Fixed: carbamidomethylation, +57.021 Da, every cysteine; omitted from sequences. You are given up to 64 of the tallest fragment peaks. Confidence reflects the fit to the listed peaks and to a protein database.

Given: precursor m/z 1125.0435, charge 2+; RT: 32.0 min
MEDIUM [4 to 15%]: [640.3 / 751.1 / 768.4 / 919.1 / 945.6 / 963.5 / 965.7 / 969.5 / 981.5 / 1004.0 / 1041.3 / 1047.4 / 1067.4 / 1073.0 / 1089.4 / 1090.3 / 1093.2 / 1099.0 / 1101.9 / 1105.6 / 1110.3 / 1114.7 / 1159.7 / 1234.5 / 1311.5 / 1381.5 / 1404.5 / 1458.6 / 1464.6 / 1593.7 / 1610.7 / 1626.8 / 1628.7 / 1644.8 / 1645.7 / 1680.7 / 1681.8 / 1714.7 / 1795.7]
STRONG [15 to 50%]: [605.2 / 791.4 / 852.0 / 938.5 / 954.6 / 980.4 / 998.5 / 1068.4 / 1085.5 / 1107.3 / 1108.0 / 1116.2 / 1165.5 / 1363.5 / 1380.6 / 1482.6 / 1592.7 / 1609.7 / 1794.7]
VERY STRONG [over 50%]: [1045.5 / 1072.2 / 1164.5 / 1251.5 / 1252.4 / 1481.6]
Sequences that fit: {"IEVLNAQTESPEFWSDQQK": "99%"}
Formula: C99H149N25O35
Precursor error: +3.4 ppm
Intensity explained: 69%
Backbone bonds with an ion: 13 of 18
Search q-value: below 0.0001
Protein match: Peptide chain release factor 2 (prfB, A0ABT5UNG9)
Location: 34-52
Taxon: Eubacterium limosum
Neutral mass: 2248.072 Da
Identified fragments: 605.2 y5, 791.4 y6, 938.5 y7, 1067.4 y8, 1164.5 y9, 1251.5 y10, 1380.6 y11, 1481.6 y12, 1609.7 y13, 1680.7 y14, 1794.7 y15, 954.6 y16²⁺, 1004.0 y17²⁺, 640.3 b6, 768.4 b7, 998.5 b9, 1085.5 b10, 1311.5 b12, 1458.6 b13, 1644.8 b14, 1363.5 y11-NH3, 1464.6 y12-NH3, 1592.7 y13-NH3, 980.4 b9-H2O, 1626.8 b14-H2O, 1714.7 b15-NH3, 1068.4 b10-NH3 or y18²⁺, 1116.2 p-H2O²⁺, 1165.5 y9+i, 1252.4 y10+i, 1381.5 y11+i, 1482.6 y12+i, 1593.7 y13-NH3+i, 1610.7 y13+i, 1645.7 b14+i, 1681.8 y14+i, 1795.7 y15+i

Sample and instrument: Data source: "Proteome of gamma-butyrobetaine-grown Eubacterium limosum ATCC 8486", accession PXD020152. organism=Eubacterium limosum. Sample details: strain: ATCC 8486; genome: CP019962.1; material: cells; treatment: gamma-butyrobetaine as growth substrate; dose: 50 mM; medium: defined anaerobic low salt medium. Enzymatic digestion was performed using trypsin. Source instrument: Orbitrap Fusion. Fragment m/z values are accurate only to about 0.5.